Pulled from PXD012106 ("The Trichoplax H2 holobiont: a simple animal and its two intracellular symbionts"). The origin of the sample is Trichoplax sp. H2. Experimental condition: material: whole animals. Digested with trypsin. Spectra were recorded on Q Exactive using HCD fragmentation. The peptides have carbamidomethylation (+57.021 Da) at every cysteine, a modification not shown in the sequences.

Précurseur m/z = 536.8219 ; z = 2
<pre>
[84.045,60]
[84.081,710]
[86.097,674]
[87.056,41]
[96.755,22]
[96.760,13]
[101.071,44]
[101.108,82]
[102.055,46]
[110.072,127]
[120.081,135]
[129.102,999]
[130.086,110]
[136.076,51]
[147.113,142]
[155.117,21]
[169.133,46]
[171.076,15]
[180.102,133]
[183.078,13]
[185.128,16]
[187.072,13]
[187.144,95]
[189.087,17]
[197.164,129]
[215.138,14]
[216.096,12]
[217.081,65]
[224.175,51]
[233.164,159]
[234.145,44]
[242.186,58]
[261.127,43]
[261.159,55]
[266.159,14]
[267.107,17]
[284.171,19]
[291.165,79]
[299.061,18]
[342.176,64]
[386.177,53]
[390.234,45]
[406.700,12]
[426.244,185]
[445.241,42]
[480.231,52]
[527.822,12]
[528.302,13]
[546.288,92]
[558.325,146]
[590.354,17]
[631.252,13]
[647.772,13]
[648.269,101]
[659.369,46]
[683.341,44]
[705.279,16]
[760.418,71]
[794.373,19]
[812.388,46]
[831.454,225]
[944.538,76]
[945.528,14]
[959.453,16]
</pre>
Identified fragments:
147.11 y1 +K
234.15 y2 +S
291.17 y3 +G
390.23 y4 +V
558.33 y6 +PA
659.37 y7 +T
760.42 y8 +T
831.45 y9 +A
944.54 y10 +I
242.19 b2 +KI
129.10 y1-H2O
130.09 y1-NH3
224.18 b2-H2O
101.11 a1
528.30 p-NH3^2+
84.08 imm(K-NH3)
86.10 imm(L/I)
Top candidate: KIATTPAVGSK
Certainty: 99%
Modified residues: none
Precursor error: +0.4 ppm
Intensity explained: 61%
Bonds covered: 9 of 10